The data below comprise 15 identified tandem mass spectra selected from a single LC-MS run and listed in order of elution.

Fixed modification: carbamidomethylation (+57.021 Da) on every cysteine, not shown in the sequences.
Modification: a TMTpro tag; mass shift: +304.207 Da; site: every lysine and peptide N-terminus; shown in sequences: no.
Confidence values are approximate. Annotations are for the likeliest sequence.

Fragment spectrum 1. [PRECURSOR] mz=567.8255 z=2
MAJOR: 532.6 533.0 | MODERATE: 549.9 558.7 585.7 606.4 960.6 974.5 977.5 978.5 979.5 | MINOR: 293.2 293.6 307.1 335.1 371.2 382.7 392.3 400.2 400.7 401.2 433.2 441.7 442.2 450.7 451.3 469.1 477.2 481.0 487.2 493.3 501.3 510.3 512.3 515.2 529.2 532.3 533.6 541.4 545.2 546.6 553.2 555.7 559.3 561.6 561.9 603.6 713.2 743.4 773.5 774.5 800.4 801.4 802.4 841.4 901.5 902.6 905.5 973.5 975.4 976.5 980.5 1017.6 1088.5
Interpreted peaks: 392.3 is b1; 512.3 is y5-NH3; 529.2 is y5; 558.7 is parent-H2O++; 606.4 is b3; 743.4 is y7; 960.6 is b7
ID: STIPAGER (90%)
Modifications: only the fixed ones; Mass error: -0.1 ppm; Explained intensity: 11%

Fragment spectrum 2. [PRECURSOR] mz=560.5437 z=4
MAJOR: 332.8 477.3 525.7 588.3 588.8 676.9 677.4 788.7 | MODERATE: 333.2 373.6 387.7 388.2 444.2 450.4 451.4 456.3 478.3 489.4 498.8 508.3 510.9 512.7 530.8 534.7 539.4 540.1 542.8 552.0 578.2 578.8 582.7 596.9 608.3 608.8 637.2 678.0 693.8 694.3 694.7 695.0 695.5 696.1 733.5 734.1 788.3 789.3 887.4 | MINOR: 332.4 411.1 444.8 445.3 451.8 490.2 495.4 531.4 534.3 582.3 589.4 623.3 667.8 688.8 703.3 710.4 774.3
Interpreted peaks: 332.8 is y3++; 387.7 is b4++; 444.2 is b5++; 451.8 is y9+++; 477.3 is b2; 478.3 is b2 isotope; 608.3 is y8++; 637.2 is b3; 667.8 is y9-H2O++; 676.9 is y9++; 733.5 is y10++; 774.3 is b4; 788.7 is b11++; 887.4 is b5
ID: GDCHLHSVYSDGKR (99%)
Modifications: only the fixed ones; Mass error: -0.2 ppm; Explained intensity: 31%

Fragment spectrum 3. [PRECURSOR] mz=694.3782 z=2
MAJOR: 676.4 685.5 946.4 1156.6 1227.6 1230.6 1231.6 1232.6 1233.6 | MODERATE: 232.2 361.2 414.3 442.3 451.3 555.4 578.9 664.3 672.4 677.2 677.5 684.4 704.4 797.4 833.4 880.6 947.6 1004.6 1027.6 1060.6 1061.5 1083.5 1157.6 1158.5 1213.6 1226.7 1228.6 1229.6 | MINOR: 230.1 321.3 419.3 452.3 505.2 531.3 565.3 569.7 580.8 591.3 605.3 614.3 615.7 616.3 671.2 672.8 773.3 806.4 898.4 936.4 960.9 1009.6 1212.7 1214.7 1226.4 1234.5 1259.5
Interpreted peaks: 232.2 is y2; 361.2 is y3; 414.3 is a1; 442.3 is b1; 555.4 is b2; 578.9 is b7++; 591.3 is y5; 684.4 is b3; 685.5 is parent-H2O++; 704.4 is y6; 797.4 is b4; 833.4 is y7; 880.6 is b5-H2O; 898.4 is b5; 946.4 is y8; 947.6 is y8 isotope; 1009.6 is b6-H2O; 1027.6 is b6; 1156.6 is b7; 1157.6 is b7 isotope; 1213.6 is b8; 1214.7 is b8 isotope
ID: HLELTEEGR (99%)
Modifications: only the fixed ones; Mass error: -0.7 ppm; Explained intensity: 43%

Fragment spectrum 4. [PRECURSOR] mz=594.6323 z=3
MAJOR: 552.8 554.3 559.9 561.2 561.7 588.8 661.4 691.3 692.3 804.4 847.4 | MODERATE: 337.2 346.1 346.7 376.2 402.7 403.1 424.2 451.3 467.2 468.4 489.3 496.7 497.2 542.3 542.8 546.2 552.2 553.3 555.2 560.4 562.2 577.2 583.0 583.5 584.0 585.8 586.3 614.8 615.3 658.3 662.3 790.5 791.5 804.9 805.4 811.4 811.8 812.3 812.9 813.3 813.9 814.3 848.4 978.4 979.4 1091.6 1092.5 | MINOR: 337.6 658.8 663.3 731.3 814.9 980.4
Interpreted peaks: 376.2 is b1; 402.7 is y6++; 424.2 is b6++; 467.2 is y3; 489.3 is b2; 496.7 is y8++; 546.2 is b8++ or b3; 554.3 is y4; 555.2 is y4 isotope; 561.7 is y9++; 588.8 is parent-H2O+++; 614.8 is b9++; 658.3 is b10++; 661.4 is b4; 662.3 is b4 isotope; 691.3 is y5; 790.5 is b5; 791.5 is b5 isotope; 804.9 is b12++; 847.4 is b6; 848.4 is b6 isotope; 978.4 is b7; 979.4 is b7 isotope; 1091.6 is b8; 1092.5 is b8 isotope
ID: AIGDEGMLHSYER (99%)
Modifications: only the fixed ones; Mass error: +0.7 ppm; Explained intensity: 53%

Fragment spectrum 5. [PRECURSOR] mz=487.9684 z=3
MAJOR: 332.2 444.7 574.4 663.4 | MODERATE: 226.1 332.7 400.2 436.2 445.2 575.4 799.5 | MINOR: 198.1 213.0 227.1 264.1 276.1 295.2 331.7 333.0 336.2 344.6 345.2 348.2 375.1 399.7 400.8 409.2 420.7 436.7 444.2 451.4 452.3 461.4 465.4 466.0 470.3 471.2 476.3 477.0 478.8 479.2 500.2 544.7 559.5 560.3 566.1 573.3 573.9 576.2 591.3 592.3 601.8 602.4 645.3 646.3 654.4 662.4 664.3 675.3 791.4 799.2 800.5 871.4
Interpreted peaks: 226.1 is y1++; 332.2 is y3++; 400.2 is b5++; 436.2 is y5-H2O++ or y5-NH3++; 444.7 is y5++; 451.4 is y1; 461.4 is b2; 574.4 is b3; 575.4 is b3 isotope; 663.4 is y3; 664.3 is y3 isotope; 799.5 is b5; 800.5 is b5 isotope
ID: VGIPQPDK (99%)
Modifications: only the fixed ones; Mass error: -1.0 ppm; Explained intensity: 72%

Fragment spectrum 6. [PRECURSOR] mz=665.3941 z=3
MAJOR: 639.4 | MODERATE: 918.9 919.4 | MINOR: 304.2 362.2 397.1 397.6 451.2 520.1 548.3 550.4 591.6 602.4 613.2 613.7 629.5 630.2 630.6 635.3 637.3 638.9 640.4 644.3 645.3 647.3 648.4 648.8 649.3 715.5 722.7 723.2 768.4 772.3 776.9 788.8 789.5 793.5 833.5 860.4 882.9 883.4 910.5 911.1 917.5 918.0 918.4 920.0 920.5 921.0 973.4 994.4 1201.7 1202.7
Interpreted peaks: 397.1 is y4++; 630.2 is b9++; 788.8 is y11++; 1201.7 is b8; 1202.7 is b8 isotope
ID: IALLHYADGEKR (90%)
Modifications: only the fixed ones; Mass error: -0.1 ppm; Explained intensity: 8%

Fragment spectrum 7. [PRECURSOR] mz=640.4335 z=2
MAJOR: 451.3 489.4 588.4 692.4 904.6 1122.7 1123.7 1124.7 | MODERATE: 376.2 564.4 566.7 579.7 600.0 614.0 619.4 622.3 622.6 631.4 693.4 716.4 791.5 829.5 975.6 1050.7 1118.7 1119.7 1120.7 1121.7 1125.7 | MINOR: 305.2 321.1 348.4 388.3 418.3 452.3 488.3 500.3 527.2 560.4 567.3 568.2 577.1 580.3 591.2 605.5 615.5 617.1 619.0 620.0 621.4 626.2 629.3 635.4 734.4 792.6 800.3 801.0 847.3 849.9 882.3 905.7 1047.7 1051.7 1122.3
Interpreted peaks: 348.4 is a1; 376.2 is b1; 451.3 is y1; 452.3 is y1 isotope; 489.4 is b2; 560.4 is a3; 564.4 is y2; 588.4 is b3; 631.4 is parent-H2O++; 635.4 is y3; 692.4 is y4; 693.4 is y4 isotope; 716.4 is b5; 791.5 is y5; 792.6 is y5 isotope; 829.5 is b6; 904.6 is y6; 905.7 is y6 isotope
ID: ALVGALK (99%)
Modifications: only the fixed ones; Mass error: +0.3 ppm; Explained intensity: 47%

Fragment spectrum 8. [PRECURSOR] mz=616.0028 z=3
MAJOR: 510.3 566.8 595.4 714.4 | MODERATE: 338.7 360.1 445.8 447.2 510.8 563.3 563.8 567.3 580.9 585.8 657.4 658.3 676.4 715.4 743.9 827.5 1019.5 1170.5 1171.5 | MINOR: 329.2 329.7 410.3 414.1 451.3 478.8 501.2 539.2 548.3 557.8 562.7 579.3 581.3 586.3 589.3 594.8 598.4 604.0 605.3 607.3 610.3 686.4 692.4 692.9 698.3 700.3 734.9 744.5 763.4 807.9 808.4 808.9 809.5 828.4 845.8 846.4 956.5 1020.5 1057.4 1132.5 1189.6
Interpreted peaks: 329.2 is y7++; 360.1 is y4; 414.1 is y9++; 445.8 is b7++; 447.2 is y5; 478.8 is y10++; 510.3 is b8++; 557.8 is b9-H2O++; 566.8 is b9++; 586.3 is b10-H2O++; 595.4 is b10++; 657.4 is y7; 658.3 is y7 isotope; 714.4 is y8; 715.4 is y8 isotope; 734.9 is b13-H2O++; 743.9 is b13++; 763.4 is b14-H2O++; 807.9 is b15++; 827.5 is y9; 828.4 is y9 isotope; 956.5 is y10; 1019.5 is b8; 1020.5 is b8 isotope; 1132.5 is b9; 1189.6 is b10
ID: LTADGGAELGPLSGAGR (90%)
Modifications: only the fixed ones; Mass error: -2.8 ppm; Explained intensity: 62%

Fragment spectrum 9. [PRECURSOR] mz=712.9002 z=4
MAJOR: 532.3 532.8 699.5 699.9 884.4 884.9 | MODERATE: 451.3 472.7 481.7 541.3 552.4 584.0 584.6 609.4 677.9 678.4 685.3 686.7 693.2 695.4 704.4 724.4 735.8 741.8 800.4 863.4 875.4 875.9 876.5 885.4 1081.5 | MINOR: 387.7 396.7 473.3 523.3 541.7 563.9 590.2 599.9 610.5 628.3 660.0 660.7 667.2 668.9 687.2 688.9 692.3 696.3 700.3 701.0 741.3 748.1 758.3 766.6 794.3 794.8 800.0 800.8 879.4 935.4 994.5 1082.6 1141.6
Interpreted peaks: 451.3 is y1; 552.4 is y2; 609.4 is y3; 610.5 is y3 isotope; 660.0 is b11-H2O++; 668.9 is b11++; 879.4 is b6; 884.9 is y15++; 1081.5 is b8; 1082.6 is b8 isotope
ID: ITTTASTTPGTYPITVTGTAGTK (90%)
Modifications: only the fixed ones; Mass error: -0.3 ppm; Explained intensity: 17%

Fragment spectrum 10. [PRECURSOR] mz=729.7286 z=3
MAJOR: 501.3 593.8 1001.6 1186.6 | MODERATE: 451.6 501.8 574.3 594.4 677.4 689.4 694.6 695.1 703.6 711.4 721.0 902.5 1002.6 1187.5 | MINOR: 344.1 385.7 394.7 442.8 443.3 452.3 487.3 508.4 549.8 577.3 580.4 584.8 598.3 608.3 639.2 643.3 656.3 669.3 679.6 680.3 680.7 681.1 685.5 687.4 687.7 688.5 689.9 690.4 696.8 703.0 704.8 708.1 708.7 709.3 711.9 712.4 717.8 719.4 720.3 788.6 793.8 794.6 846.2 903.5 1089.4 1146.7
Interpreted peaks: 443.3 is b2-H2O; 501.3 is b7++; 574.3 is b3 or y5-NH3; 593.8 is y11++; 643.3 is y12++; 687.4 is b4; 719.4 is y7; 720.3 is y7 isotope; 788.6 is b5; 902.5 is b6; 903.5 is b6 isotope; 1001.6 is b7; 1002.6 is b7 isotope; 1089.4 is y10; 1186.6 is y11; 1187.5 is y11 isotope
ID: VGLITNVPPSWGATDAER (90%)
Modifications: only the fixed ones; Mass error: -0.8 ppm; Explained intensity: 51%

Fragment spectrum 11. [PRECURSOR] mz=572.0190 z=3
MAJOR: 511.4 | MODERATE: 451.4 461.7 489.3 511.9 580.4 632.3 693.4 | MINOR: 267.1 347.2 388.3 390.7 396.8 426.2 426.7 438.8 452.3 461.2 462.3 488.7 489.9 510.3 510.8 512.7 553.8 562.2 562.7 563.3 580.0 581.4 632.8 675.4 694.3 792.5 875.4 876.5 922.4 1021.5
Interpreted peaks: 426.2 is b6++; 451.4 is y1; 452.3 is y1 isotope; 461.7 is b7++; 511.4 is b8++; 562.2 is y2-H2O; 563.3 is y2-NH3; 580.4 is y2; 581.4 is y2 isotope; 632.3 is b10++; 675.4 is y3-H2O; 693.4 is y3; 694.3 is y3 isotope; 792.5 is y4; 922.4 is b7; 1021.5 is b8
ID: GFTAVAAVIEK (90%)
Modifications: only the fixed ones; Mass error: +1.7 ppm; Explained intensity: 72%

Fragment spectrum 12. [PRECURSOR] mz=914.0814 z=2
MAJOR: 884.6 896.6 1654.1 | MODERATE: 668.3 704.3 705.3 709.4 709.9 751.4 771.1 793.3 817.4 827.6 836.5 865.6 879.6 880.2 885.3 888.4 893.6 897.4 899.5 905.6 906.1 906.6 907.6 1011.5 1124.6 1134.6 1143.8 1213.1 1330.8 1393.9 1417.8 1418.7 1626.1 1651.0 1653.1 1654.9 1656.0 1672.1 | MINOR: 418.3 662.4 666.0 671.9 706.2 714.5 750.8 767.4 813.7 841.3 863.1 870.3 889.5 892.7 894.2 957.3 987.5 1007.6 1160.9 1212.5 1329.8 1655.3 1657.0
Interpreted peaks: 418.3 is b1; 668.3 is b3; 893.6 is a5; 1329.8 is b9; 1653.1 is b12
ID: LSYPRPLVVPILR (90%)
Modifications: only the fixed ones; Mass error: +0.9 ppm; Explained intensity: 6%

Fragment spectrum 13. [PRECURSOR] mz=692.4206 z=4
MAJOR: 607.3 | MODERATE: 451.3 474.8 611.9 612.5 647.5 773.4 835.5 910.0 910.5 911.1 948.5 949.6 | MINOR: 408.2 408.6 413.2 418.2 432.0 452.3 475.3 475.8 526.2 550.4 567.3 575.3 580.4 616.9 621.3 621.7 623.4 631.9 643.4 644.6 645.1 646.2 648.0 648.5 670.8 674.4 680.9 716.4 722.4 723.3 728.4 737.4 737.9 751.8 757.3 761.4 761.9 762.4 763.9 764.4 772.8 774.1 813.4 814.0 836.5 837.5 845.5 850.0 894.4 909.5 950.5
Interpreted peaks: 451.3 is y1; 452.3 is y1 isotope; 474.8 is b7++; 607.3 is y11+++; 611.9 is y5++; 647.5 is b4-H2O or y6++; 722.4 is b5; 723.3 is b5 isotope; 763.9 is b13-H2O++; 773.4 is b13++; 835.5 is b6; 836.5 is b6 isotope; 910.5 is y11++; 948.5 is b7; 949.6 is b7 isotope
ID: VFGGGIIPEADIAPLKEK (90%)
Modifications: only the fixed ones; Mass error: +0.7 ppm; Explained intensity: 56%

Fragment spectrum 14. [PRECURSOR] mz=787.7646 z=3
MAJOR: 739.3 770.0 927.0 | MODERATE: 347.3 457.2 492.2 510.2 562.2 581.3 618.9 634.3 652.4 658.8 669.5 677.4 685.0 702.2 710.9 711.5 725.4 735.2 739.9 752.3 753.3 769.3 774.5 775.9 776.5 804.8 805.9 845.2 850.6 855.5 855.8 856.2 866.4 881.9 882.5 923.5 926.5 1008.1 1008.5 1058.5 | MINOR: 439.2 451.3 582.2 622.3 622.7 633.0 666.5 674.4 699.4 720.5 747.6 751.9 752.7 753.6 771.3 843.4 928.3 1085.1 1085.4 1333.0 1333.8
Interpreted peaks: 347.3 is y3; 492.2 is y4-H2O; 510.2 is y4; 581.3 is y5; 582.2 is y5 isotope; 622.3 is b3; 634.3 is y6-H2O; 652.4 is y6; 669.5 is b9++; 710.9 is b10-H2O++; 739.3 is b11-H2O++; 753.3 is y7; 855.5 is b13++; 866.4 is y8; 881.9 is b14-H2O++; 923.5 is y9; 926.5 is b15++; 1008.5 is b16++; 1058.5 is b17++; 1085.1 is b18-H2O++
ID: FAVSWVELTTGITAAYTAR (90%)
Modifications: only the fixed ones; Mass error: +0.8 ppm; Explained intensity: 36%

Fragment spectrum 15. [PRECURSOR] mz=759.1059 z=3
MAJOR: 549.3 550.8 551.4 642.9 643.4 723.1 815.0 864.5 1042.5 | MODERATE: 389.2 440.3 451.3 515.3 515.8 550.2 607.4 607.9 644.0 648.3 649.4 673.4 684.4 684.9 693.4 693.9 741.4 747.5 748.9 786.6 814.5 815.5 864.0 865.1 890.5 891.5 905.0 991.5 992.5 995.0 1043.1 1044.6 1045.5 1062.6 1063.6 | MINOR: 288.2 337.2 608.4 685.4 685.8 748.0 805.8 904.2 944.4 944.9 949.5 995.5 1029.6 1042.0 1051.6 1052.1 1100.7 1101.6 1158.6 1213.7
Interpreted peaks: 288.2 is y2; 337.2 is b4++; 389.2 is y3; 515.3 is b7++; 549.3 is y4; 550.2 is y4 isotope; 607.4 is b9++; 642.9 is b10++; 648.3 is y5; 649.4 is y5 isotope; 673.4 is b4; 684.4 is b11-H2O++; 693.9 is b11++; 748.9 is b12-H2O++; 786.6 is b5; 814.5 is b13++; 864.5 is b14++; 890.5 is y7; 891.5 is y7 isotope; 991.5 is y8; 995.0 is b16++; 1029.6 is b7; 1042.0 is b17-H2O++; 1044.6 is y9-H2O; 1045.5 is y9-H2O isotope; 1062.6 is y9; 1100.7 is b8; 1158.6 is y10-NH3; 1213.7 is b9
ID: VLGVLNEALATEIVCTLR (90%)
Modifications: only the fixed ones; Mass error: +0.7 ppm; Explained intensity: 44%

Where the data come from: This one is from Streptomyces formicae. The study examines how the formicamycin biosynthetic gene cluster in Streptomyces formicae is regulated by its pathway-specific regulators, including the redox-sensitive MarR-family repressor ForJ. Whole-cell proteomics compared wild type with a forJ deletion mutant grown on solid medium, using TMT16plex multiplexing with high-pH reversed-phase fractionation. The enzyme used for digestion was trypsin. Fragment spectra were generated by CID and measured on Orbitrap Eclipse. Fragment masses are of low resolution, good to about 0.5 m/z.